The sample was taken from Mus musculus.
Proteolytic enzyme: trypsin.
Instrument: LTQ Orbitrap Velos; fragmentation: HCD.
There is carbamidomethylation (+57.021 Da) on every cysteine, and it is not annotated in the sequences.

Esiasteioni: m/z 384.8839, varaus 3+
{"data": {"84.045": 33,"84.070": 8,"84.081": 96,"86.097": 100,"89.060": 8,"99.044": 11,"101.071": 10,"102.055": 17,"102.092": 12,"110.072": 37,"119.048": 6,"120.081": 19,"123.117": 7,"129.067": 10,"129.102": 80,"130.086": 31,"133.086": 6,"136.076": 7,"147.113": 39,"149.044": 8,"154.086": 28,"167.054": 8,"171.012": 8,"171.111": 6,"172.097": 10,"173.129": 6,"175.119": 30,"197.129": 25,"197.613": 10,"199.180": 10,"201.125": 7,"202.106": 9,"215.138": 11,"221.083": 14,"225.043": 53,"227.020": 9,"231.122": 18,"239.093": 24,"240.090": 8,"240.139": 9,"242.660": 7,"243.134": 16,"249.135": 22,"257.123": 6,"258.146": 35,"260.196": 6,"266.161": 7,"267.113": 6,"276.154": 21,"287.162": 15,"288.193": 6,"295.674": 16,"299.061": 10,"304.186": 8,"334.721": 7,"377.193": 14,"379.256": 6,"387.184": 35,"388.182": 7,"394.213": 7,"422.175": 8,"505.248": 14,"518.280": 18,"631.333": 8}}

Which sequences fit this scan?
KHQQLLEEK - 99%

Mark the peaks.
84.045 is imm(E-H2O) | 84.081 is imm(K-NH3) | 86.097 is imm(L/I) | 101.071 is imm(Q) | 102.055 is imm(E) | 110.072 is imm(H) | 129.102 is y1-H2O+ | 130.086 is y1-NH3+ | 147.113 is y1+ | 197.613 is b3++ | 249.135 is b2-NH3+ | 258.146 is y2-H2O+ | 266.161 is b2+ | 276.154 is y2+ | 377.193 is b3-NH3+ | 387.184 is y3-H2O+ | 505.248 is b4-NH3+ | 518.280 is y4+

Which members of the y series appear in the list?
y1, y2 and y4.